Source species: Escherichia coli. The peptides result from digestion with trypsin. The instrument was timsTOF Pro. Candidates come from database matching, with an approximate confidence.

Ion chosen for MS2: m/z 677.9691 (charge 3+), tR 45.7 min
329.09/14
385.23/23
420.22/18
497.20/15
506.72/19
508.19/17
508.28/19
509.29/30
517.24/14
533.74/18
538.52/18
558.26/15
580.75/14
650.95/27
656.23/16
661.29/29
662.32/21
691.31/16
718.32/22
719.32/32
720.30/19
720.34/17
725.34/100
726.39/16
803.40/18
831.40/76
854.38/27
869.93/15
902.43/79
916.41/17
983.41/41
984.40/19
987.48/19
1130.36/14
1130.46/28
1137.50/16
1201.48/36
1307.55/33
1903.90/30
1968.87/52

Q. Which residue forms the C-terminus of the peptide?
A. It is arginine (R).

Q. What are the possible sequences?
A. IRDEM(ox)GLAM(ox)EEGC(cam)GIYR (99%)

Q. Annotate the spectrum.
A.
y(6)	725.34
b(8)	902.43
b(7)	831.40
y(8)	983.41
y(10)	1201.48
b(11)	1307.55
b(5)	661.29
y(9)	1130.46
y(7)	854.38
b(6)	718.32
y(4)	508.28
a(7)	803.40
b(10)-H2O²⁺	580.75